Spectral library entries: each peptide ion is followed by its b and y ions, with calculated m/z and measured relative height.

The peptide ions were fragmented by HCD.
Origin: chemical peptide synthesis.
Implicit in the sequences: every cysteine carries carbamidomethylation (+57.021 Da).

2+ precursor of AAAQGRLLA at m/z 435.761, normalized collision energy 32
143.081 | 63 [b2]
203.139 | 19 [y2]
214.119 | 9 [b3]
472.324 | 4 [y4]
529.346 | 88 [y5]
555.300 | 12 [b6]
657.404 | 71 [y6]
668.384 | 15 [b7]
728.441 | 100 [y7]
799.478 | 12 [y8]

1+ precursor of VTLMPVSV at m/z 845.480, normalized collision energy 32
201.123 | 7 [b2]
205.118 | 13 [y2]
304.187 | 5 [y3]
314.207 | 20 [b3]
401.239 | 100 [y4]
445.248 | 6 [b4]
532.280 | 13 [y5]
542.301 | 4 [b5]
641.369 | 2 [b6]
728.401 | 1 [b7]

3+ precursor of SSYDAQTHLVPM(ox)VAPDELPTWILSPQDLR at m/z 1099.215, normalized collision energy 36
175.071 | 1 [b2]
175.119 | 13 [y1]
288.203 | 77 [y2]
403.230 | 4 [y3]
453.162 | 3 [b4]
524.199 | 1 [b5]
600.288 | 3 [b11²⁺]
628.341 | 38 [y5]
652.257 | 3 [b6]
663.364 | 2 [y11²⁺]
673.806 | 6 [b12²⁺]
715.373 | 57 [y6]
753.305 | 6 [b7]
828.457 | 60 [y7]
890.364 | 27 [b8]
941.541 | 34 [y8]
1003.448 | 55 [b9]
1102.516 | 94 [b10]
1127.621 | 20 [y9]
1228.668 | 11 [y10]
1325.721 | 100 [y11]
1346.604 | 6 [b12]
1438.805 | 7 [y12]
1445.673 | 5 [b13]
1516.710 | 7 [b14]
1567.848 | 4 [y13]
1779.928 | 17 [y15]
1970.916 | 1 [b18]